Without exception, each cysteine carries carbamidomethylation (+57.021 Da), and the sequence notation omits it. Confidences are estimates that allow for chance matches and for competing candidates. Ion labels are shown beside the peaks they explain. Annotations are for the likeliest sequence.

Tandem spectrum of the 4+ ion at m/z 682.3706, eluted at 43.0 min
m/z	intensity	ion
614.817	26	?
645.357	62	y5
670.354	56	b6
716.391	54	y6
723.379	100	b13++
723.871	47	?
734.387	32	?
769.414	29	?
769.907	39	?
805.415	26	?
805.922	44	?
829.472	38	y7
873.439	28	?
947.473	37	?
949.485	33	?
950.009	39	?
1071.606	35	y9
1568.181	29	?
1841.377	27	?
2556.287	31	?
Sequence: RVADEVFEVTGKNPLLEIAVELER
Match confidence: very likely, 90%
Molecular formula: C121H200N32O39
Precursor error: -4.3 ppm
Precursor neutral mass: 2725.453 Da
Order not shown by the fragments: R1-V6, F7-N13, P14-L15, L16-E17, V20-R24

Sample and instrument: The sample analysed here came from Myxococcus xanthus. The sample: material: cells; treatment: biotin 100 µM and cephalexin 35 µg/ml; time: 4 h; medium: 1% CTT liquid medium; extract: streptavidin enrichment of biotinylated proteins, on-bead tryptic digest. The peptides result from digestion with trypsin. Peptides were fragmented with HCD and the spectra were recorded on Orbitrap Exploris 480.